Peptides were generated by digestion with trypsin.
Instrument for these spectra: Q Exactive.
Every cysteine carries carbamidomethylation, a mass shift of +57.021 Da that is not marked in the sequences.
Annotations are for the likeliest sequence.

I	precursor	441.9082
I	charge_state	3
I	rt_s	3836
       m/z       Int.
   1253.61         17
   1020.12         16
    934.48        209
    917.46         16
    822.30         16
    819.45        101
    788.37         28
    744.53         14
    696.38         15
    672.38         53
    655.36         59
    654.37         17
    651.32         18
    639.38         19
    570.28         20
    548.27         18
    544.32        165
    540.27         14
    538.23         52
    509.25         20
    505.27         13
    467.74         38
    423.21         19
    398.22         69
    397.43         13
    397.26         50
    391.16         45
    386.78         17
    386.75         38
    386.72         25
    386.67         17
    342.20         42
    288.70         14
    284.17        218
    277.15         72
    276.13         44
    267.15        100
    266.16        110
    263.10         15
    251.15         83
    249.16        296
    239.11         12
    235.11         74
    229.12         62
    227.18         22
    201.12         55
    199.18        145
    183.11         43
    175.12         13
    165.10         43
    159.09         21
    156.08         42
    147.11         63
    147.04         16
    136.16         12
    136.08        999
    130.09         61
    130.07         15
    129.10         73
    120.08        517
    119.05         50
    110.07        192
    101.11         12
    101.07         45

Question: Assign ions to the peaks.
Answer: 147.11 (y1) | 284.17 (y2) | 397.26 (y3) | 544.32 (y4) | 672.38 (y5) | 819.45 (y6) | 934.48 (y7) | 467.74 (y7++) | 277.15 (b2) | 505.27 (b4) | 129.10 (y1-H2O) | 130.09 (y1-NH3) | 266.16 (y2-H2O) | 655.36 (y5-NH3) | 917.46 (y7-NH3) | 249.16 (a2) | 199.18 (int. LL-CO) | 201.12 (int. LD-CO) | 227.18 (int. LL) | 229.12 (int. LD) | 235.11 (int. DF-CO) | 251.15 (int. LH) | 263.10 (int. DF) | 276.13 (int. FQ) | 342.20 (int. LLD) | 391.16 (int. DFQ) | 398.22 (int. FLH) | 423.21 (int. FQF) | 538.23 (int. DFQF) | 101.07 (Q immonium) | 101.11 (K immonium) | 110.07 (H immonium) | 120.08 (F immonium) | 136.08 (Y immonium)

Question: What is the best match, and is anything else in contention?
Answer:
1. YLLDFQFLHK: near certain

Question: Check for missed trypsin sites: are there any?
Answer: No site was missed.